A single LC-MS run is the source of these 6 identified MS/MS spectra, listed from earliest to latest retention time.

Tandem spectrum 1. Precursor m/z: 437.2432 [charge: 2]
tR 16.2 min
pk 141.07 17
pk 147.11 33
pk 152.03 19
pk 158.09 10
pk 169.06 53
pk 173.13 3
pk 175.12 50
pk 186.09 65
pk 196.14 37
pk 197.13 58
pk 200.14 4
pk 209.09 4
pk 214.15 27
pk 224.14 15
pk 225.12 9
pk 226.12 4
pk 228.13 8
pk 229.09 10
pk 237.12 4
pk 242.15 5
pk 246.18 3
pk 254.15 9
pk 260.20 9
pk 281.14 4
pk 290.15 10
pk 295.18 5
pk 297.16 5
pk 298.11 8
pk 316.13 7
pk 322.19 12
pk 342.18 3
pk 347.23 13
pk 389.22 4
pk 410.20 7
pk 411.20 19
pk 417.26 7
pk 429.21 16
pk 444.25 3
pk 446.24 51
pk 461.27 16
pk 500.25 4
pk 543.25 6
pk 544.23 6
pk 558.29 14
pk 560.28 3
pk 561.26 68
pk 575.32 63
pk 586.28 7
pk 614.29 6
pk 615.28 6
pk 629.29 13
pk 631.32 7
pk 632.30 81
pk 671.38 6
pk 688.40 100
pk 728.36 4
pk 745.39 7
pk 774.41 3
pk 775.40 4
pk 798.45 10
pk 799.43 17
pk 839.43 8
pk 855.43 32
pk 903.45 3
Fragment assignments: {"147.11": "y1", "158.09": "a2", "169.06": "b2-NH3", "186.09": "b2", "260.20": "y2", "298.11": "internal NNS-H2O", "316.13": "internal NNS", "342.18": "internal INN", "347.23": "y3", "429.21": "internal INNS", "444.25": "y4-NH3", "461.27": "y4", "558.29": "y5-NH3", "575.32": "y5", "614.29": "b6", "671.38": "y6-NH3", "688.40": "y6", "798.45": "y7-H2O", "799.43": "y7-NH3"}
Top hit: GQINNSIK, near certain, 99%
Chemical formula: C36H64N12O13
Calculated mass: 872.4716 Da
Share of listed intensity explained: 40%

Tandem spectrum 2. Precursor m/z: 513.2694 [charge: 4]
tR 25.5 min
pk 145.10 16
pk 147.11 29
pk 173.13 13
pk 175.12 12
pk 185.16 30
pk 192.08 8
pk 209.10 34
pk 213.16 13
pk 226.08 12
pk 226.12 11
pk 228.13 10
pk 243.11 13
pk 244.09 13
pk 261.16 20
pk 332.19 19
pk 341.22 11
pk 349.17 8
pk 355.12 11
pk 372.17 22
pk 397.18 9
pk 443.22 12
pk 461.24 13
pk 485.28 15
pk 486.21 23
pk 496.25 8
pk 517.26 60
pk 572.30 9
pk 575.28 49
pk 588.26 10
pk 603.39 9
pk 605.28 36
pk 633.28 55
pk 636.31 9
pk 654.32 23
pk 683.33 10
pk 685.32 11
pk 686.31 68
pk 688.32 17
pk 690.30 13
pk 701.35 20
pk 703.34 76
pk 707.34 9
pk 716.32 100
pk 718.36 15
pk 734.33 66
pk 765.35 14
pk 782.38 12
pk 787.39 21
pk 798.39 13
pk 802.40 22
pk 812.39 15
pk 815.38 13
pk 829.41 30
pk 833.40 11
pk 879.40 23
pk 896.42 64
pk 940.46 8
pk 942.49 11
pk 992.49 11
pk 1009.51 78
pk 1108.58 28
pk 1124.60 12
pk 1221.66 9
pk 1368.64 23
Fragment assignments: {"147.11": "y1", "341.22": "internal QLV", "349.17": "y3", "496.25": "y9-H2O 2+", "517.26": "y5", "636.31": "y6-H2O", "654.32": "y6", "683.33": "b6-H2O", "701.35": "b6", "765.35": "y7-NH3", "782.38": "y7", "829.41": "b7", "879.40": "y8-NH3", "896.42": "y8", "942.49": "b8", "992.49": "y9-NH3", "1009.51": "y9", "1108.58": "y10", "1221.66": "y11"}
Top hit: LKQESDQLVLNQHPASDK, near certain, 99%
Chemical formula: C87H144N26O31
Calculated mass: 2049.0491 Da
Share of listed intensity explained: 31%
Probable co-eluting peptide: AHYGGFTVQNEANK, 3+, precursor 512.58. Ions: b2 209.10, y2 261.16, y3 332.19, b3 372.17, y4 461.24, b5 486.21, y5 575.28, b6 633.28, y6 703.34, b7 734.33, y7 802.40, b8 833.40

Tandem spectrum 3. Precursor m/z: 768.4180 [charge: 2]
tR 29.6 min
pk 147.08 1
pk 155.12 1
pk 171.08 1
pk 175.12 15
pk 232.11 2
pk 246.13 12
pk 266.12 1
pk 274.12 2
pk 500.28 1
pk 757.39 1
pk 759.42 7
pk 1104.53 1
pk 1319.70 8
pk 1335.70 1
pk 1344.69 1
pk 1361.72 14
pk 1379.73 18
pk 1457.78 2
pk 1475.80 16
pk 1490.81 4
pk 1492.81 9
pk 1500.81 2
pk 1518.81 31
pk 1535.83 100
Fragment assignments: {"175.12": "y1", "500.28": "b4", "757.39": "b6", "759.42": "precursor-H2O 2+", "1344.69": "b11-NH3", "1361.72": "b11", "1535.83": "precursor"}
Top hit: TRLEQEIATYRR, very likely, 90%
Chemical formula: C65H110N22O21
Calculated mass: 1534.8216 Da
Share of listed intensity explained: 55%

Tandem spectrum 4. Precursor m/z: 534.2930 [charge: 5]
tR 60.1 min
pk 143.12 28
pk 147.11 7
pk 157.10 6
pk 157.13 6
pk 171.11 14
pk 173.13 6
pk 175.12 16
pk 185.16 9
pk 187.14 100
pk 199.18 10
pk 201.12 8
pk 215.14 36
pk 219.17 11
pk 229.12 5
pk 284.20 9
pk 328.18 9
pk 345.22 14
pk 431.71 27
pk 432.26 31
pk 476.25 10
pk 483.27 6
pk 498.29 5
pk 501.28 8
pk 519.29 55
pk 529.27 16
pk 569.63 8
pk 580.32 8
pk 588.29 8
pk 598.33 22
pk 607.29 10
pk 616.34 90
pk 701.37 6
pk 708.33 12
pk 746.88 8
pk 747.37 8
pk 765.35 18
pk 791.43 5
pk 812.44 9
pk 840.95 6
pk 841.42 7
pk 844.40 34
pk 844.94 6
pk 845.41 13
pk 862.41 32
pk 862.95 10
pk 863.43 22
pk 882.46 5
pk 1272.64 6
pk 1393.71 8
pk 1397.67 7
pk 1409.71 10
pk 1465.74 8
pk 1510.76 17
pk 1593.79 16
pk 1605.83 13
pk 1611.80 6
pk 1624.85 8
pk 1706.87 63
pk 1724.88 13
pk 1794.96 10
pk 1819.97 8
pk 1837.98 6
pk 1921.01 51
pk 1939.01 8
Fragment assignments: {"143.12": "internal LG-CO", "171.11": "internal LG", "175.12": "y1", "187.14": "a2", "215.14": "b2", "345.22": "y3", "432.26": "y4", "501.28": "y5-H2O", "519.29": "y5", "598.33": "y6-H2O", "616.34": "y6", "862.95": "b15 2+", "1605.83": "b14-H2O", "1706.87": "b15-H2O", "1724.88": "b15", "1819.97": "b16-H2O", "1837.98": "b16", "1921.01": "b17-H2O", "1939.01": "b17"}
Top hit: TLLAEHHITNLGWHTLTLPSSGLR, very likely, 90%
Chemical formula: C120H191N35O34
Calculated mass: 2666.4293 Da
Share of listed intensity explained: 56%

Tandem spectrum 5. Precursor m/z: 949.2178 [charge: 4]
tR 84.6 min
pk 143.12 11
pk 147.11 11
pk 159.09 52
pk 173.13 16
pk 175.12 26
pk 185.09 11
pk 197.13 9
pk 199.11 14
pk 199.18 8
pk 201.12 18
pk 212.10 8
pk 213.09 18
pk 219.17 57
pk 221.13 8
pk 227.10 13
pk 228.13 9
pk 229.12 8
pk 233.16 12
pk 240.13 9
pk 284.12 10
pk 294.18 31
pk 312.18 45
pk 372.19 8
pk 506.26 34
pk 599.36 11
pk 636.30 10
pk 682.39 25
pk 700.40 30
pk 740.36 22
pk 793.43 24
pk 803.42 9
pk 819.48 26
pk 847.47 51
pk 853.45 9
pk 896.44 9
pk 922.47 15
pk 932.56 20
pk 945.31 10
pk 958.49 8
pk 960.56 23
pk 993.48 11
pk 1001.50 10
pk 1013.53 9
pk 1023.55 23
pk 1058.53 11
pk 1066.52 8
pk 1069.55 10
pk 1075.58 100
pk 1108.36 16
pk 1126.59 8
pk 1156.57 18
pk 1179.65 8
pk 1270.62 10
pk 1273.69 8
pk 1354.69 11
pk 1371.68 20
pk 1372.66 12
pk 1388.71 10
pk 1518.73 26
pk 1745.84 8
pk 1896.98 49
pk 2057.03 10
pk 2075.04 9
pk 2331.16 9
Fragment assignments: {"147.11": "y1", "284.12": "internal PEG", "294.18": "y2", "506.26": "y4", "636.30": "y5-NH3", "682.39": "b6-H2O", "700.40": "b6", "740.36": "y6", "819.48": "a7", "847.47": "b7", "853.45": "y7", "932.56": "a8", "960.56": "b8", "1023.55": "y9", "1075.58": "b9", "1273.69": "y11", "1745.84": "y31-H2O 2+", "2057.03": "y18-CH4SO"}
Top hit: RETVLTFIDPEGSEVDM[Oxidation]VEEIDHIGIISFPDFK, very likely, 90%
Chemical formula: C170H261N39O57S
Calculated mass: 3792.8444 Da
Share of listed intensity explained: 39%

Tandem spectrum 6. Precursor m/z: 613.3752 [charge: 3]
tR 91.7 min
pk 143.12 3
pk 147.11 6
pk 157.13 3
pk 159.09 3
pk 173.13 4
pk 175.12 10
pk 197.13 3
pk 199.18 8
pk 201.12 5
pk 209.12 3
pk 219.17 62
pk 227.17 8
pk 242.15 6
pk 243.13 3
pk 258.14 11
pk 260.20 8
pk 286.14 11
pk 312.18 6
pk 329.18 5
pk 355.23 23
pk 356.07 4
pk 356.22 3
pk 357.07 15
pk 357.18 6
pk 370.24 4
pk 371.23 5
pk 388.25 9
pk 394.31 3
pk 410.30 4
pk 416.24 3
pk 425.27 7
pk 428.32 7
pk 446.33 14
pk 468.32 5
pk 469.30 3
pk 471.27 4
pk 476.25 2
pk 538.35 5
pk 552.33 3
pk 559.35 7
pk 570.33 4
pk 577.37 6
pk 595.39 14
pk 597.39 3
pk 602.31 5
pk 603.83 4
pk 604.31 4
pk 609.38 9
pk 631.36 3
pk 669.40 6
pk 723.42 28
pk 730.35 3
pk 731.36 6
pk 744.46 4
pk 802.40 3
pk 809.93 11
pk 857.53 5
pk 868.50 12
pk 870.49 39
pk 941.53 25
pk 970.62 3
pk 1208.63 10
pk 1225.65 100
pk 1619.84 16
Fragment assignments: {"147.11": "y1", "258.14": "y2-H2O", "371.23": "y3-H2O", "469.30": "b4", "552.33": "b5-H2O", "570.33": "b5", "595.39": "b11-H2O 2+", "631.36": "y5", "669.40": "b6", "723.42": "b7-NH3", "744.46": "y6", "857.53": "y7", "868.50": "b8", "970.62": "y8"}
Top hit: RALQTVAQLILELIEK, near certain, 99%
Chemical formula: C83H148N22O24
Calculated mass: 1837.1037 Da
Share of listed intensity explained: 17%

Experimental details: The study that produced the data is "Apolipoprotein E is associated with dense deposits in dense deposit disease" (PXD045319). This one is from Homo sapiens. Recorded for this sample: material: laser-microdissected glomeruli (FFPE kidney biopsy); clinical group: dense deposit disease. Proteolytic enzyme: trypsin.